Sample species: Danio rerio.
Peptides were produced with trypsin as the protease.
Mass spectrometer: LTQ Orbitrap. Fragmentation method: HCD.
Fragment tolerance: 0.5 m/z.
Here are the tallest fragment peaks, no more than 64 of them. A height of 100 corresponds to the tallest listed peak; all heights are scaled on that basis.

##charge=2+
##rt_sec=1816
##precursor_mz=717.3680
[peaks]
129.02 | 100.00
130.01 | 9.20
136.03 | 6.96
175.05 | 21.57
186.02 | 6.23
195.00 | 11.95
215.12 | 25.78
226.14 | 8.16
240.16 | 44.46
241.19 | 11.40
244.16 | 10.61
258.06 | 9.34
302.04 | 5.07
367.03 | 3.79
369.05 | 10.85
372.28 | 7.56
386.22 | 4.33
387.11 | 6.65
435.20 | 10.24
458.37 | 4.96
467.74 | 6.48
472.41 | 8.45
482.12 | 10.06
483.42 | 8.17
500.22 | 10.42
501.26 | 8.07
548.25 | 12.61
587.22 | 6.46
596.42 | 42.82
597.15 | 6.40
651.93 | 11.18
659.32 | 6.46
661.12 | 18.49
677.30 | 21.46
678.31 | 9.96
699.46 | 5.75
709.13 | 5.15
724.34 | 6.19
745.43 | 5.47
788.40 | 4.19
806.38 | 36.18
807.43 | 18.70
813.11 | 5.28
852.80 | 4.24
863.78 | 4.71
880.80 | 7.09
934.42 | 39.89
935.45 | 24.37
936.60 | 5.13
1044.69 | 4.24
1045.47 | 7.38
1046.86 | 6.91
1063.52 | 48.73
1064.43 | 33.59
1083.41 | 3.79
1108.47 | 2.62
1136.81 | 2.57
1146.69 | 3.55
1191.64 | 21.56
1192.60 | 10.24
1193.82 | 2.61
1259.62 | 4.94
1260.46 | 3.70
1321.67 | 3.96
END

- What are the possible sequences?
  IEKEKEELMER (99%)

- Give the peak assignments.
  y1 (175.05), a2 (215.12), y3 (435.20), y7++ (467.74), b4-H2O (482.12), b4 (500.22), y4 (548.25), y9++ (596.42), y10-H2O++ (651.93), y5-H2O (659.32), y10++ (661.12), y5 (677.30), y5 13C (678.31), y6-H2O (788.40), y6 (806.38), y6 13C (807.43), y7 (934.42), y7 13C (935.45), y8-H2O (1045.47), y8 (1063.52), y8 13C (1064.43), y9 (1191.64), y9 13C (1192.60), b10 (1259.62), b10 13C (1260.46)

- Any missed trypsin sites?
  2 missed: after K3 and K5.

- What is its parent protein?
  Moesin a (msna, Q66I42), residues 340 to 350.